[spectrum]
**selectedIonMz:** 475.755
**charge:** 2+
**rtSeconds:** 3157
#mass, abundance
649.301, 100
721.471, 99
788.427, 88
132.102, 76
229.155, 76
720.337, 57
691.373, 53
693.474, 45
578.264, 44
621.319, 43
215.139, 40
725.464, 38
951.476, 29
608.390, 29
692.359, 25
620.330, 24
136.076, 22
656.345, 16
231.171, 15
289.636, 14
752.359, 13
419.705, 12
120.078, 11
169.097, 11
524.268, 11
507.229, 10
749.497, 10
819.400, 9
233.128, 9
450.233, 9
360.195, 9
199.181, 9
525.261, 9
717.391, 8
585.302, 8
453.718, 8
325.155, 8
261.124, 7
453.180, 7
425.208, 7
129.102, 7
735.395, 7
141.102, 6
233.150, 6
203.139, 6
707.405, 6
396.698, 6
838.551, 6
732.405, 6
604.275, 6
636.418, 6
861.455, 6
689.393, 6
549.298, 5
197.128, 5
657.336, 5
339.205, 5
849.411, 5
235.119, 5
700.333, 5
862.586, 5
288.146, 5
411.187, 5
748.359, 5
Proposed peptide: APVYM(ox)AAVL, likely / APVYM(ox)AAVI, long shot
The sequence fits with Ile and with Leu.
Measured neutral mass: 949.495 Da
Fragment assignments, assuming the first: [(132.102, "y(1)"), (231.171, "y(2)"), (169.097, "b(2)"), (578.264, "b(5)"), (649.301, "b(6)"), (720.337, "b(7)"), (819.400, "b(8)"), (585.302, "b(6)-CH4SO"), (141.102, "a(2)"), (453.180, "internal YM(ox)AA"), (507.229, "internal PVYM(ox)"), (136.076, "imm(Y)")]

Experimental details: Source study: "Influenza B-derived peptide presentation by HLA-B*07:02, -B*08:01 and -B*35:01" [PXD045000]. This sample is of Homo sapiens origin. Experimental condition: strain: C1R.B*07:02; material: B-lymphoblastoid cells; genotype: transfected with HLA-B*07:02; treatment: uninfected; extract: HLA class I peptides immunopurified with W6/32 antibody; fraction: pool 6. The workflow contained no protease digestion step. Acquisition instrument: Q Exactive.